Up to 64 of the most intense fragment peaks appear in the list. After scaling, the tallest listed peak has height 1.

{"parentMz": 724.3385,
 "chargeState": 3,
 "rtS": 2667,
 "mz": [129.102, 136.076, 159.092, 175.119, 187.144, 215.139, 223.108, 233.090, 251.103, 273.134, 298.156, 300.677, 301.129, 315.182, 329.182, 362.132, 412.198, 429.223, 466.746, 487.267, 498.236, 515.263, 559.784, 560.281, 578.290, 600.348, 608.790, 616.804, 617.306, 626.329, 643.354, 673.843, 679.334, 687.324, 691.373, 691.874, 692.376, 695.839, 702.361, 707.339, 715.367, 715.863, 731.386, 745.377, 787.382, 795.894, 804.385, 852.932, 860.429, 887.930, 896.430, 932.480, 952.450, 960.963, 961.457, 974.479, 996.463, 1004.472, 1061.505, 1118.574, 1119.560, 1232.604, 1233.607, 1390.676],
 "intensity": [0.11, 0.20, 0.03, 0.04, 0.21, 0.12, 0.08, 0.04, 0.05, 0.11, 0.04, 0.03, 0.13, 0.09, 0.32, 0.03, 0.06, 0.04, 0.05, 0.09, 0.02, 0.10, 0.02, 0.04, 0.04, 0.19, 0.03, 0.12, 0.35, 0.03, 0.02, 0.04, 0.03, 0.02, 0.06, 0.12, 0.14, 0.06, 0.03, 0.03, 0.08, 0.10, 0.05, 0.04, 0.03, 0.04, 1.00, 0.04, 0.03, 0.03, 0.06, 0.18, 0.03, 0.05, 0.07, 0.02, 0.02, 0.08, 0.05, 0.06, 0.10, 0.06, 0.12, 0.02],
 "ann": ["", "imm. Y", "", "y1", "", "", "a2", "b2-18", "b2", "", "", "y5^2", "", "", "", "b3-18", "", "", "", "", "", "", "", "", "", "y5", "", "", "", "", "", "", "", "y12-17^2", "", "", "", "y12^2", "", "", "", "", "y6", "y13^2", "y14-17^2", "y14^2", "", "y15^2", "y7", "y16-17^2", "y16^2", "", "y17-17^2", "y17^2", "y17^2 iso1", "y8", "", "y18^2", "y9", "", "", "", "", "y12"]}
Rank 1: YSESNTVSNKSNEMPSQLR
Confidence: 99%
Competing matches: none close
PTMs: none; Chemical formula: C88H143N27O35S; Matched intensity: 24%; Backbone bonds with an ion: 13 of 18; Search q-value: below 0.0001; Neutral mass: 2169.994 Da
Likely interfering peptide: TINWKPESTGTGR, charge 2, m/z 723.87; its peaks: b2 215.139, b3 329.182, b4 515.263, y6 578.290, b5 643.354, y8 804.385, y9 932.480, y11 1232.604

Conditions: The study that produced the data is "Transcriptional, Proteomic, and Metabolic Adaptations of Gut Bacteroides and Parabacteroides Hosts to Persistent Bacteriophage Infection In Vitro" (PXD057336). The sample was digested using trypsin. Fragmentation was carried out by HCD, with Orbitrap Exploris 480 as the instrument.